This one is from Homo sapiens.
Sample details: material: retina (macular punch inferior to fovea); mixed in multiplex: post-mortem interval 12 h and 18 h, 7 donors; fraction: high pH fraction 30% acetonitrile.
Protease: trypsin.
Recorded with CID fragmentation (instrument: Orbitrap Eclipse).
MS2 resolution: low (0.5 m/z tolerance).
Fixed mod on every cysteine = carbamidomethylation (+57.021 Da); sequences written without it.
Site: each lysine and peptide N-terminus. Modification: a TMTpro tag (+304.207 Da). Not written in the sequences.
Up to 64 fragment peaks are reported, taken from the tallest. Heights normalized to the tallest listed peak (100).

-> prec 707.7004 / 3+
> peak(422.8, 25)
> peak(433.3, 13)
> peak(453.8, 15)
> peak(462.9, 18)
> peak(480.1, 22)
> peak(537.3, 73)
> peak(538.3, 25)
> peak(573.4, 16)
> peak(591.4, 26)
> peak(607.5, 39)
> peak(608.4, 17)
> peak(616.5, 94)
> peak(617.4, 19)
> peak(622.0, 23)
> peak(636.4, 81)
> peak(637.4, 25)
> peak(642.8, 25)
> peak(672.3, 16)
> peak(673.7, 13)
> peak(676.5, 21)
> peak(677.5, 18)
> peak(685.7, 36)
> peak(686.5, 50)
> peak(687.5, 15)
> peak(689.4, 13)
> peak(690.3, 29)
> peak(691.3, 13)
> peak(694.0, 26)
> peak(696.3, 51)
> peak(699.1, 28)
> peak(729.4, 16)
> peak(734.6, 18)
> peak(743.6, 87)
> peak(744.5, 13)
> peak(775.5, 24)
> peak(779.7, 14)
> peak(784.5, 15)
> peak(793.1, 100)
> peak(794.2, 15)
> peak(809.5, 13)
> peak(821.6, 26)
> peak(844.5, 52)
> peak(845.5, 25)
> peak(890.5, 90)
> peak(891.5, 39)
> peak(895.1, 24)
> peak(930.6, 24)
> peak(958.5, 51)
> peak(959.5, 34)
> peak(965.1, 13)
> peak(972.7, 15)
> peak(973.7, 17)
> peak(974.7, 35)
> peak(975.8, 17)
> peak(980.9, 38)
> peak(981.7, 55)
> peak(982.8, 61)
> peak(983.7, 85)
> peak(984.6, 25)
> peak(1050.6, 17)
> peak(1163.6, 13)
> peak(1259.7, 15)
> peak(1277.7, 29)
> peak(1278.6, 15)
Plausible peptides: {"QASLADCLNHAVGFASR": 0.99}
Mods: only the fixed ones
Backbone bonds with an ion: 13 of 16
Neutral mass: 2120.079 Da
Order not fixed by the main ion series: L4-A5, H10-A11, S16-R17
Fragment assignments: 422.8 [y8(2+)], 433.3 [b1], 480.1 [y9(2+)], 537.3 [y5], 538.3 [y5 13C], 573.4 [b3-H2O or b8-H2O(2+)], 591.4 [b3], 616.5 [y11(2+)], 636.4 [y6], 637.4 [y6 13C], 676.5 [a4], 689.4 [y7-H2O], 699.1 [b10-H2O(2+)], 734.6 [b11-H2O(2+)], 743.6 [b11(2+)], 775.5 [b5], 793.1 [b12(2+)], 809.5 [y15(2+)], 821.6 [b13(2+)], 844.5 [y8], 845.5 [y8 13C], 890.5 [b6], 891.5 [b6 13C], 895.1 [b14(2+)], 930.6 [b15(2+)], 958.5 [y9], 959.5 [y9 13C], 965.1 [b16-H2O(2+)], 1050.6 [b7], 1163.6 [b8], 1277.7 [b9], 1278.6 [b9 13C]